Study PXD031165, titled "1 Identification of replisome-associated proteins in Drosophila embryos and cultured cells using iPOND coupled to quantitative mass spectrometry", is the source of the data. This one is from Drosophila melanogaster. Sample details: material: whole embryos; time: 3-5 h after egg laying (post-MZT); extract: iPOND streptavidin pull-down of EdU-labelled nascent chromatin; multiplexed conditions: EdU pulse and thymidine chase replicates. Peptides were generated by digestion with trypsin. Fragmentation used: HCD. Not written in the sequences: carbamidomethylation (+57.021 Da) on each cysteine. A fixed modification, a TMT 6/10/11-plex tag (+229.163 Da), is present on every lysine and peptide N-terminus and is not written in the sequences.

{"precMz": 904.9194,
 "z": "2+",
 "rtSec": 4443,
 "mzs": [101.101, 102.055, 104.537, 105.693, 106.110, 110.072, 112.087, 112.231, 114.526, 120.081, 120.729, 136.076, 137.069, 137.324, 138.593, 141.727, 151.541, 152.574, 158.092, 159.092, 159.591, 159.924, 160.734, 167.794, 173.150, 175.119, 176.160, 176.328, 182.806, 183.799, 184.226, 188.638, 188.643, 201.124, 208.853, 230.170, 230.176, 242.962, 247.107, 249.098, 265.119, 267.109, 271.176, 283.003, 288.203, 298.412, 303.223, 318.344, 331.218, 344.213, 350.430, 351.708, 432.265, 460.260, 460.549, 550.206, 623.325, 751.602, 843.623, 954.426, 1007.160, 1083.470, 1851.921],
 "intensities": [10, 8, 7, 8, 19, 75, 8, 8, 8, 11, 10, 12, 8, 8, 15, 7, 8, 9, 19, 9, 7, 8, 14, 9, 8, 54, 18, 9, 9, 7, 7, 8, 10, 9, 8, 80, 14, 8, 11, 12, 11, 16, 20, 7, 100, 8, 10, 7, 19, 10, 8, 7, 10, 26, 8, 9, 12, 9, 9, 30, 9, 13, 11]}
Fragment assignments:
102.06,immonium E
110.07,immonium H
112.09,immonium R-NH3
136.08,immonium Y
158.09,y(1)-NH3
159.09,immonium W
175.12,y(1)
230.17,whole tag
249.10,internal-EH-H2O
267.11,internal-EH
271.18,y(2)-NH3
288.20,y(2)
303.22,a(1)
331.22,b(1)
432.27,a(2)
460.26,b(2)
623.33,b(3)
954.43,b(6)
1083.47,b(7)
Proposed peptides:
1) TEYESDEHWDLR, probability 99%
Formula: C76[13C]4H114N19[15N]O28
Theoretical neutral mass: 1807.8216 Da
Error: +1.5 ppm
Bonds covered: 7 of 11
From protein: LD33178p (CG12258, Q9VF83)
Protein positions: 39-50
Taxon: Drosophila melanogaster